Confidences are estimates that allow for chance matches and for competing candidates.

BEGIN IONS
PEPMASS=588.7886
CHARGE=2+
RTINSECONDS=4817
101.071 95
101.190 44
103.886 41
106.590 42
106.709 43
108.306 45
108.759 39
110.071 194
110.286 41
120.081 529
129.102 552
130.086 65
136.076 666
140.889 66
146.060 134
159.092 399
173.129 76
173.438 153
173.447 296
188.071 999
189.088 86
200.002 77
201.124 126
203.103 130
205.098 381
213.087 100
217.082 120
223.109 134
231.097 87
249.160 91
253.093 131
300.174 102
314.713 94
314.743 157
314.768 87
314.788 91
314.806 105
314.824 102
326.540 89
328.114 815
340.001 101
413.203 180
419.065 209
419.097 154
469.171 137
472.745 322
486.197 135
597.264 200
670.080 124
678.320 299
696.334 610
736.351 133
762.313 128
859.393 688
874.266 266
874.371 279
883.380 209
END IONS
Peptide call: SEDHKVYIW
Chance of being right: 0.99
PTMs: none
Theoretical neutral mass: 1175.5611 Da
Share of listed intensity explained: 33%
Species: Homo sapiens
Observed mass: 1175.563 Da
Order not fixed by the main ion series: S1-E2, D3-H4
Assignments:
mz,ion
205.098,y1+
217.082,b2+
469.171,b4+
597.264,b5+
696.334,b6+
859.393,b7+
300.174,y2-H2O+
678.320,b6-H2O+
189.088,a2+
110.071,Imm-H
136.076,Imm-Y
159.092,Imm-W

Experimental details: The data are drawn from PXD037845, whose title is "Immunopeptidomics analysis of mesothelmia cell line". Material from Homo sapiens was analysed. These peptides were analyzed without prior protease digestion. MS/MS acquired on Orbitrap Fusion.